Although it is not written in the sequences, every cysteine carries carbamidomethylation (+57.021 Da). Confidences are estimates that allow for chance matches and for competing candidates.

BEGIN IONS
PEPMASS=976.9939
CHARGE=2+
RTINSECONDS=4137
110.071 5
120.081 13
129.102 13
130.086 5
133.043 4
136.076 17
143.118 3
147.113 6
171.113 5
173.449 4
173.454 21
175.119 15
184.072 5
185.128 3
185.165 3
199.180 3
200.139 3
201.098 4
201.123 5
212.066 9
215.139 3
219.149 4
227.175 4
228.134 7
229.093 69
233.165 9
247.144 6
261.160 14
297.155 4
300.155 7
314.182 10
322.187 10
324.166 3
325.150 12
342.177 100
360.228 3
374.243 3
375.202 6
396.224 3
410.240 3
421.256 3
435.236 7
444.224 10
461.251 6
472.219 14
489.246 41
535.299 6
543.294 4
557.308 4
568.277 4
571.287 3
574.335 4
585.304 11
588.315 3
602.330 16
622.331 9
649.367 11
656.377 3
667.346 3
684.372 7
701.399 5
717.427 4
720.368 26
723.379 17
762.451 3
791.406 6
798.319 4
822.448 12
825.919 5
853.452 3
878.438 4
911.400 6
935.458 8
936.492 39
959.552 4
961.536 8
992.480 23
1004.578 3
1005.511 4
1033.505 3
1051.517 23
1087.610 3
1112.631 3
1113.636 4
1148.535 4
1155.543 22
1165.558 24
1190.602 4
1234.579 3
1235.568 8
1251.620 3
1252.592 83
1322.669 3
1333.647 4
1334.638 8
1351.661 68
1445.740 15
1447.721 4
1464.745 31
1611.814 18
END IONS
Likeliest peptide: NNLFIVSNN(deam)NVTSNVFR
Estimated probability: 98%
Mass error: -1.0 ppm
Intensity explained: 70%
Bond coverage: 15 of 16
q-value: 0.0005
From protein: Periplasmic protein (SMUL_1845, A0AA86ALM4)
Residues: 26-42
Taxon: Sulfurospirillum multivorans
Precursor neutral mass: 1951.973 Da
Ion assignments: {"175.119": "y1+", "322.187": "y2+", "421.256": "y3+", "535.299": "y4+", "622.331": "y5+", "723.379": "y6+", "822.448": "y7+", "936.492": "y8+", "1051.517": "y9+", "1165.558": "y10+", "1252.592": "y11+", "1351.661": "y12+", "1464.745": "y13+", "1611.814": "y14+", "229.093": "b2+", "342.177": "b3+", "489.246": "b4+", "602.330": "b5+", "701.399": "b6+", "1033.505": "y9-H2O+", "1148.535": "y10-NH3+", "1234.579": "y11-H2O+", "1235.568": "y11-NH3+", "1333.647": "y12-H2O+", "1334.638": "y12-NH3+", "1447.721": "y13-NH3+", "212.066": "b2-NH3+", "324.166": "b3-H2O+", "325.150": "b3-NH3+", "472.219": "b4-NH3+", "585.304": "b5-NH3+", "684.372": "b6-NH3+", "201.098": "a2+", "314.182": "a3+", "461.251": "a4+", "574.335": "a5+", "200.139": "NL-CO internal", "201.123": "VT internal", "219.149": "VF-CO internal", "228.134": "NL internal", "233.165": "LF-CO internal", "247.144": "VF internal", "261.160": "LF internal", "360.228": "FIV internal", "374.243": "LFI internal", "375.202": "NLF internal", "120.081": "immonium F"}

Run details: The study's record names Sulfurospirillum multivorans and Sulfurospirillum cavolei NBRC 109482. Sample details: material: cells; extract: crude extract, short SDS gel cleanup. The peptides result from digestion with trypsin. Mass spectrometer: Orbitrap Fusion. Fragmentation method: HCD.